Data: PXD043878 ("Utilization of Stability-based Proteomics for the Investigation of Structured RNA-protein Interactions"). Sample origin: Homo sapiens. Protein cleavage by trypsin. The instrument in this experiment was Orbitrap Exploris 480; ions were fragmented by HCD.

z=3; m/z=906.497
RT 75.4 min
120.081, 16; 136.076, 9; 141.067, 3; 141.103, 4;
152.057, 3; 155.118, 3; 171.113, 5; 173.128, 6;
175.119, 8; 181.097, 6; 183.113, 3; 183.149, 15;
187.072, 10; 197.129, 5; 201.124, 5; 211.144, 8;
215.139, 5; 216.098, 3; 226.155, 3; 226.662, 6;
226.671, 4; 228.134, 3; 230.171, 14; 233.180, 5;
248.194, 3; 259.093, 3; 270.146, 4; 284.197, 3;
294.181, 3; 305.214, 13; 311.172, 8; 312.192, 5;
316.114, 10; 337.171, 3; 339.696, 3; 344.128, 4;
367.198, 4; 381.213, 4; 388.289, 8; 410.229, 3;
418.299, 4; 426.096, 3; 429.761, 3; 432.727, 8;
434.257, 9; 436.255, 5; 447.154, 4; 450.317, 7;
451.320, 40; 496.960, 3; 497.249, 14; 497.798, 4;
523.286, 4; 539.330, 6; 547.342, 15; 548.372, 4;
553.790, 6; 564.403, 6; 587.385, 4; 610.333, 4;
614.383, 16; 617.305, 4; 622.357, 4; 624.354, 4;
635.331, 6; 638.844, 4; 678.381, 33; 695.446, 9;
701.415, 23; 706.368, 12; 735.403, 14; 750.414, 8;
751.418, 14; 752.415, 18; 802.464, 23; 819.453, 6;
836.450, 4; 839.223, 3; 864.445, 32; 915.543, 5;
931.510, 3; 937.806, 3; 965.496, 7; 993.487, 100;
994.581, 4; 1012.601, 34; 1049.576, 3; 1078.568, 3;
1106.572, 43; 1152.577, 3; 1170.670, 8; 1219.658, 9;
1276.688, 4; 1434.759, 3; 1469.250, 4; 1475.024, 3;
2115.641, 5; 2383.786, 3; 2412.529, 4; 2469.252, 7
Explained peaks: b(6) 993.487 | b(7) 1106.572 | y(1) 451.320 | y(6) 1012.601 | b(3) 678.381 | b(5) 864.445 | y(4) 802.464 | y(3) 701.415 | y(2) 614.383 | b(2) 547.342 | internal PL-CO 183.149 | b(4) 735.403 | cleaved tag 305.214 | internal GEE 316.114 | internal GE 187.072 | b(8) 1219.658 | b(1) 434.257 | imm Y 136.076 | internal PL 211.144 | y(8) 1170.670 | a(6) 965.496 | internal SL-CO 173.128 | internal LG 171.113 | internal SL 201.124 | internal LT 215.139 | internal PLT 312.192 | y(5) 915.543 | internal LT-H2O 197.129 | internal MGEE 447.154 | y(6)-H2O^2 497.798 | b(9) 1276.688 | y(6)-H2O 994.581 | a(5) 836.450 | internal PLT-H2O 294.181 | b(11) 1434.759 | internal ILG 284.197 | internal EE 259.093 | internal GAS 216.098 | internal SL-H2O 183.113
Proposed peptide: [TMTpro]-ELMGEEILGASLSAPLTSYK[TMTpro]
Certainty: 0.99
Modifications: a TMTpro tag on the N-terminus and a TMTpro tag on K20; Theoretical neutral mass: 2716.4854 Da; Bonds covered: 17 of 19; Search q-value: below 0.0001; Taxon: Homo sapiens; Observed mass: 2716.469 Da